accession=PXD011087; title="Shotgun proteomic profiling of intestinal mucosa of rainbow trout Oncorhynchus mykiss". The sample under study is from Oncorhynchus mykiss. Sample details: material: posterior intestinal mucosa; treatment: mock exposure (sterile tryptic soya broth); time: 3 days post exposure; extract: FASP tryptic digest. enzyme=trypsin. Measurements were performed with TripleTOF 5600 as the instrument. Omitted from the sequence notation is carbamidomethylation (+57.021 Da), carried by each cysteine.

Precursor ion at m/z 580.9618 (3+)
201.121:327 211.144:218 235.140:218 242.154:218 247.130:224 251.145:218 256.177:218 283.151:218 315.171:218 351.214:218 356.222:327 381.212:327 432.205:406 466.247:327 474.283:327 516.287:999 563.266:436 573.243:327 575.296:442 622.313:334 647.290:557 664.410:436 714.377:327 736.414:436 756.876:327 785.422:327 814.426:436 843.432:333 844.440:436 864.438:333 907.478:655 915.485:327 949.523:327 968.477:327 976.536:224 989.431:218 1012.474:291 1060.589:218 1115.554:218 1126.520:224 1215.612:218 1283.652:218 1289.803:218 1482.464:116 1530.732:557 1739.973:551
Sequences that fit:
1. PLELYLDLHSQPCR | 90%
Modifications: only the fixed ones | Formula: C77H121N21O23S | Calculated monoisotopic mass: 1739.8665 Da | Precursor error: -1.7 ppm | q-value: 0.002 | Order taken from the database: P1-L2, E3-Y5, L8-H9, S10-Q11, P12-R14
Peak assignments: 211.14 is b2, 432.21 is y3, 563.27 is y9²⁺, 575.30 is prec-NH3³⁺, 647.29 is y5, 756.88 is y12-H2O²⁺, 844.44 is b7, 1012.47 is y8, 1530.73 is y12